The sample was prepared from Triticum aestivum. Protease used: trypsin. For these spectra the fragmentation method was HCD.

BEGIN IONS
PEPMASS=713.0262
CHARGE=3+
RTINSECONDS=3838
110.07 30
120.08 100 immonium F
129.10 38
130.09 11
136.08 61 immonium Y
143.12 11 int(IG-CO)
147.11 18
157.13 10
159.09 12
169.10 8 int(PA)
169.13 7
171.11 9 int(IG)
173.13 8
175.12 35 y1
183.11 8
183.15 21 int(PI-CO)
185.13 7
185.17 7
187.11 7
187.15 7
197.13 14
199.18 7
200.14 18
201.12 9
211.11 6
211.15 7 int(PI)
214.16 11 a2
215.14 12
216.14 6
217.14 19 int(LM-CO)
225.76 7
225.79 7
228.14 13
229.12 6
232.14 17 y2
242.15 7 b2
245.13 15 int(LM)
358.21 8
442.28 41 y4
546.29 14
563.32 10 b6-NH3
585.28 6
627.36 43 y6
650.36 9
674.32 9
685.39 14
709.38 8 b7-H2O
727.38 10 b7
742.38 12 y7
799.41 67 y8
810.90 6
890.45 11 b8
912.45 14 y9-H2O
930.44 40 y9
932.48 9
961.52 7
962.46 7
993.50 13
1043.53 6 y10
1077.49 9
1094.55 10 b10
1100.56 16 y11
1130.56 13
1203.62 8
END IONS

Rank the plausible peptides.
QLIGPAM[Oxidation]YFGLMGDGQPIGR
Est. probability: 0.99

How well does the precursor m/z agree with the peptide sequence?
Calc. m/z 713.0238, error +3.3 ppm.

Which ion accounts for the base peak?
m/z: 120.08 | Ion: immonium F | Description: the immonium ion of phenylalanine

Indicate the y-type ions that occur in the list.
y1, y2, y4, y6, y7, y8, y9, y10 and y11.

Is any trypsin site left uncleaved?
No missed sites.